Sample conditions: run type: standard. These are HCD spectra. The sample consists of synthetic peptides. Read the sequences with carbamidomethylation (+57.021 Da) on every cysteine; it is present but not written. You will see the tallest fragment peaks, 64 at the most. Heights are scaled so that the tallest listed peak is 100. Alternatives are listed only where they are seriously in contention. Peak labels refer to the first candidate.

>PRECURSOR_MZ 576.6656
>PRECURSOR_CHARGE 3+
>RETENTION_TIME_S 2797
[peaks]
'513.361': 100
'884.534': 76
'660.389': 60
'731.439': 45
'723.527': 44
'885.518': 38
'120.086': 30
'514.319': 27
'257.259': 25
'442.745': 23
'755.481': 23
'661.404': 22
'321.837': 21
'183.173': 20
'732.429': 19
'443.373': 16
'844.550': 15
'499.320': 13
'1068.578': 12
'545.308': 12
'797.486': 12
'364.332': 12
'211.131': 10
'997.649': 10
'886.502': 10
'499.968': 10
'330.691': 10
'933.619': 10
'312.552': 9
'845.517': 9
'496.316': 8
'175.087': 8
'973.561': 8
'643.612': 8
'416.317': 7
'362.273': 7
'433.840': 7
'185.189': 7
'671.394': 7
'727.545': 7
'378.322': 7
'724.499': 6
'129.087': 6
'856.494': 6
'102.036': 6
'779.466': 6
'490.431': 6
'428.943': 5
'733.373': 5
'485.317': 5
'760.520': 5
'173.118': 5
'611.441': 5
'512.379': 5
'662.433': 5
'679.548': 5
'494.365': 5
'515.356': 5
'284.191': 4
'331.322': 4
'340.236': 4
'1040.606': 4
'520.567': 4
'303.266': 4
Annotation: y_5 = 660.39, y_5++ = 330.69, y_6 +A = 731.44, y_8 +EL = 973.56, b_5 = 545.31, b_8++ +PLE = 442.75
Candidate: TVRTSPLELAFPLQR, probability 90%
PTMs: none
Chemical formula: C78H130N22O22
Mass error: +1.1 ppm
Intensity explained: 17%
Bonds covered: 5 of 14
Precursor neutral mass: 1726.975 Da
Order not shown by the fragments: T1-S5, P6-L7, F11-R15